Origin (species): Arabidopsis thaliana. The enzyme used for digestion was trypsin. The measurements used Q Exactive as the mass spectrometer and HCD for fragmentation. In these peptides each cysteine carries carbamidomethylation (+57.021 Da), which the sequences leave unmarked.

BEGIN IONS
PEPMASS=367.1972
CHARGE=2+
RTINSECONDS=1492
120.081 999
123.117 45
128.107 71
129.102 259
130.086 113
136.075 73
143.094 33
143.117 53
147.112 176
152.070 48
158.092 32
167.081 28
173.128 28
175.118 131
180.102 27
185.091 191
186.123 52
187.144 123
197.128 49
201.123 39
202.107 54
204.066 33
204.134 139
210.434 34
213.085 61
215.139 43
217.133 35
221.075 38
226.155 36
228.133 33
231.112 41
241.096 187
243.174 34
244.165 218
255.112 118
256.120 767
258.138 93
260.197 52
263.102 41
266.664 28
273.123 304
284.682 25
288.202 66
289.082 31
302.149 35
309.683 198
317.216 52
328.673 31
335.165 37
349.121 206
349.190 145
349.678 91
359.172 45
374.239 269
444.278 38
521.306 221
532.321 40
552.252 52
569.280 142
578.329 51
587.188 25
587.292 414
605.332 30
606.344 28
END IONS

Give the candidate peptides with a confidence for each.
DPFGLGK
Est. probability: 0.99

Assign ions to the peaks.
imm(F) at 120.081, y4 at 374.239, y1-H2O at 129.102, y5 at 521.306, y6²⁺ at 309.683, a2 at 185.091, y1 at 147.112, y2 at 204.134, y1-NH3 at 130.086, b2 at 213.085, y3 at 317.216, y2-H2O at 186.123, PFG internal at 302.149, GLG internal at 228.133

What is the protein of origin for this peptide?
Chlorophyll a-b binding protein CP29.1, chloroplastic (LHCB4.1, Q07473), residues 79 to 85 (not unique: other genes encoding it, 8).

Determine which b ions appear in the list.
b2.

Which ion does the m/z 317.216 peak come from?
Ion y3 is the peak at m/z 317.216: the last 3 residues (LGK), charge 1+.

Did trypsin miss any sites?
Missed cleavages: none.